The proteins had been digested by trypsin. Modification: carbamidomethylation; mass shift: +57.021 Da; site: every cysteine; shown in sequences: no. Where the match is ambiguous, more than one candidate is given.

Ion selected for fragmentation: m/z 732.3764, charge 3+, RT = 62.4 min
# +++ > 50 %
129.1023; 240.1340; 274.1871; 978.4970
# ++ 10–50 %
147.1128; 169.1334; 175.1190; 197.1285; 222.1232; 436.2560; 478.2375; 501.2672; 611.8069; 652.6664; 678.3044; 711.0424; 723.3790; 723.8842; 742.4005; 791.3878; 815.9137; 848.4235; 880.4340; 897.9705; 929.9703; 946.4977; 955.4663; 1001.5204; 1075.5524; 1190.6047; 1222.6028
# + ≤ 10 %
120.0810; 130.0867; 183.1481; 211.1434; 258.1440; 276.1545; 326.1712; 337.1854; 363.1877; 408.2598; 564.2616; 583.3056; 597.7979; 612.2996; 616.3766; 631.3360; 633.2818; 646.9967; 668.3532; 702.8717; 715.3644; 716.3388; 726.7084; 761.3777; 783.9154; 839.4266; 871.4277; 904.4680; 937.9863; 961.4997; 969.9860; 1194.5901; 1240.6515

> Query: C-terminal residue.
Lysine (K)

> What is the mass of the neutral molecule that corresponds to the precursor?
(m/z − 1.00728) × 3 = 2194.107 Da.

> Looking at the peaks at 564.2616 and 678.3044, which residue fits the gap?
Difference 114.0428, in line with asparagine (N) (residue mass 114.0429).

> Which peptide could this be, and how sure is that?
[Gln->pyro-Glu]-QKPVEM[Oxidation]SRPAAPLLNSNSEK - 0.99

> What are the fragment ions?
129.1023  y1-18
130.0867  y1-17
147.1128  y1
169.1334  PV-28 internal
183.1481  PL-28 internal
197.1285  PV internal
211.1434  PL internal
222.1232  b2-18
240.1340  b2
258.1440  y2-18
276.1545  y2
326.1712  PVE internal
337.1854  b3
363.1877  y3
408.2598  a4
436.2560  b4
478.2375  b8^2
501.2672  y9^2
564.2616  y5
597.7979  b11^2
652.6664  y18^3
678.3044  y6
702.8717  b13^2
711.0424  parent-64^3
716.3388  PVEM[Oxidation]SR internal
726.7084  parent-17^3
742.4005  y14^2
783.9154  y15-64^2
791.3878  y7
815.9137  y15^2
871.4277  y16-18^2
880.4340  y16^2
897.9705  y17-64^2
904.4680  y8
929.9703  y17^2
946.4977  y18-64^2
955.4663  b8
969.9860  y18-17^2
978.4970  y18^2
1001.5204  y9
1194.5901  b11
1240.6515  y12
Probably mixed in: KLFNLSKEDDVR, 2+, precursor 732.40. Ions: y1 175.1190, y2 274.1871, b5 616.3766, y5 633.2818, y6 761.3777, y8 961.4997, b10 1190.6047, y10 1222.6028